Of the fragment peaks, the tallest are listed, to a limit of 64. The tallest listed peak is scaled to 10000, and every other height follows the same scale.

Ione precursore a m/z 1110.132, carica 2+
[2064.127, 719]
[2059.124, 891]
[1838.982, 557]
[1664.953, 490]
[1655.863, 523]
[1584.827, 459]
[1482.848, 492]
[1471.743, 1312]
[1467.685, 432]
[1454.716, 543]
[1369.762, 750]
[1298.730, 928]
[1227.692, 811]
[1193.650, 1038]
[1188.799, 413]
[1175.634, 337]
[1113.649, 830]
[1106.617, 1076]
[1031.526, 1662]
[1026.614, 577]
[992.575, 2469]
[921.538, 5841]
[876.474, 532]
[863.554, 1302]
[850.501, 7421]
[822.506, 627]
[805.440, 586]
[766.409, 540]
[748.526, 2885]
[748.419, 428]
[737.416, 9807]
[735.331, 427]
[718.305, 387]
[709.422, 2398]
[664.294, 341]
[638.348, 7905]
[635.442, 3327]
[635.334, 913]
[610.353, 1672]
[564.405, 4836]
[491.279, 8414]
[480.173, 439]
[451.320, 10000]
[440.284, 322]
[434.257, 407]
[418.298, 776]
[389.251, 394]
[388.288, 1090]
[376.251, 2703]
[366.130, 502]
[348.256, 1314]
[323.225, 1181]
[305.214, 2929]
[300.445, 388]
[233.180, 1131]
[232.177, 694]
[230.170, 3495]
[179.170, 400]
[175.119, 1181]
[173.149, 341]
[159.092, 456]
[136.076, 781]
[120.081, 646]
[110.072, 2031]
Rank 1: (tmtpro)-ADFVLAANSYDLAIK(tmtpro), probability 99%
Molecular formula: C90[13C]14H165N19[15N]4O29
Protein match: Peptidyl-prolyl cis-trans isomerase FKBP8 (FKBP8, Q14318)
Position in protein: 235-249
Species: Homo sapiens
Residues whose order the peaks leave open: none
Ion assignments: imm(F) 120.081, imm(Y) 136.076, tag ion 305.214, a1+ 348.256, int. SYD 366.130, b1+ 376.251, y1+ 451.320, int. NSYD 480.173, b2+ 491.279, y2+ 564.405, a3+ 610.353, y3+ 635.442, b3+ 638.348, a4+ 709.422, b4+ 737.416, y4+ 748.526, a5+ 822.506, b5+ 850.501, y5+ 863.554, b6+ 921.538, b7+ 992.575, y6+ 1026.614, b8+ 1106.617, y7+ 1113.649, b9-H2O+ 1175.634, b9+ 1193.650, y8+ 1227.692, y9+ 1298.730, y10+ 1369.762, b11-NH3+ 1454.716, b11+ 1471.743, y11+ 1482.848, b12+ 1584.827, b13+ 1655.863

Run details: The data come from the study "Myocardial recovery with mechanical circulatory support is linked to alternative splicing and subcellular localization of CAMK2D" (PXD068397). Biological source: Homo sapiens. The peptides result from digestion with trypsin. Acquired on Q Exactive HF-X. Where isotope peaks gave a fragment's charge, it was converted to its singly charged m/z.